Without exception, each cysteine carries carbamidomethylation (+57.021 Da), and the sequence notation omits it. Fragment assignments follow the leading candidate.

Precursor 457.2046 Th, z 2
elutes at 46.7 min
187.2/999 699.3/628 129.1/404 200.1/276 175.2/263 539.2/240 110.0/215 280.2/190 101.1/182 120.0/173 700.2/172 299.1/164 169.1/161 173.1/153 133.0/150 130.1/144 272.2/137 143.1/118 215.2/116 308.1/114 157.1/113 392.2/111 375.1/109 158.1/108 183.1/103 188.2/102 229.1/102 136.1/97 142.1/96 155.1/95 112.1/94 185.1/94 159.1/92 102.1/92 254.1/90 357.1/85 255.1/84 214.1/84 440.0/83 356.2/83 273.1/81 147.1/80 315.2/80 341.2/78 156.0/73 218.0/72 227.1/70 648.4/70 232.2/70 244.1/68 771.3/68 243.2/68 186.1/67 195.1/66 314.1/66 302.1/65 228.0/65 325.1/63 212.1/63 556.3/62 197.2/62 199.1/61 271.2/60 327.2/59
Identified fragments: {"120.0": "immonium F", "157.1": "y1-H2O", "175.2": "y1", "187.2": "a2", "197.2": "b2-H2O", "214.1": "y2-H2O", "215.2": "b2", "232.2": "y2", "357.1": "b3-H2O", "375.1": "b3", "392.2": "y3", "539.2": "y4", "699.3": "y5", "700.2": "y5 iso1"}
ID: TICFCGR - 0.99
Molecular formula: C37H60N12O11S2; Precursor error: +0.1 ppm; Backbone bonds with an ion: 5 of 6; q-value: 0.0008; Order not shown by the fragments: T1-I2

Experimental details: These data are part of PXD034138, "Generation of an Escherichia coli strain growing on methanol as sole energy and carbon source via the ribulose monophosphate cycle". The sample under study is from Escherichia coli. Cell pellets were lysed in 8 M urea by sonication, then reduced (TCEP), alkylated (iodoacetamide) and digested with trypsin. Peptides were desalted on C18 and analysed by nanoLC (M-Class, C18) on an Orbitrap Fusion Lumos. Conditions of this sample: material: cells. Proteolytic enzyme: trypsin. Acquired on Orbitrap Fusion Lumos. Low-resolution MS/MS; allow 0.5 m/z on fragment masses.